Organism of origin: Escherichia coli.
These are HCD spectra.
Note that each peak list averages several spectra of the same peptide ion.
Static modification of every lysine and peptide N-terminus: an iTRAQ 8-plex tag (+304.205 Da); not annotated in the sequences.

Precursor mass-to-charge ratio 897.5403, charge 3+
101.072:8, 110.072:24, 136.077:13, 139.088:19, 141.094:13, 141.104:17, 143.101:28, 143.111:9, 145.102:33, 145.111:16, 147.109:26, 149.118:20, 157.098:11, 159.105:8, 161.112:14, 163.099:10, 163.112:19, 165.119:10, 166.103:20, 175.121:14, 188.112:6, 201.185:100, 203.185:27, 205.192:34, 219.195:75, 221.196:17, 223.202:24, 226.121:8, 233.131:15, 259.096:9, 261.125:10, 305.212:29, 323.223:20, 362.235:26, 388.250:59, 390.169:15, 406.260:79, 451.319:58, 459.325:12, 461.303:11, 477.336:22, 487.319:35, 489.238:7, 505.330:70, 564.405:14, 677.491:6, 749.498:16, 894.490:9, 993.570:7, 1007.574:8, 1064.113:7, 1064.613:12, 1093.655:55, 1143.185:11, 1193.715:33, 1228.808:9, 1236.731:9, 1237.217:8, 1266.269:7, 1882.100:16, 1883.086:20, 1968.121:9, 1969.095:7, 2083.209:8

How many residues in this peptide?
Its length is 19 residues.

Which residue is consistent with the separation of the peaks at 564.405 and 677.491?
Here the gap is 113.086, a match for leucine or isoleucine (L/I) with its residue mass of 113.084.

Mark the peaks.
y1 at 451.319; y2 at 564.405; y3 at 677.491; y9 at 1228.808; y11 2+ at 749.498; y17 2+ at 1093.655; y18 2+ at 1143.185; b1 at 406.260; b2 at 505.330; b5 at 894.490; b6 at 993.570; b7 at 1064.613; b16 2+ at 1007.574; b17 2+ at 1064.113; b2-H2O at 487.319; a2 at 477.336; int. PYE at 390.169; int. VPYE at 489.238; imm(Q) at 101.072; imm(Y) at 136.077; intact tag at 305.212

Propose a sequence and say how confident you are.
TVPYEVAEIRPQVGGIIIK
Posterior probability: 99%
Other possibilities: nothing close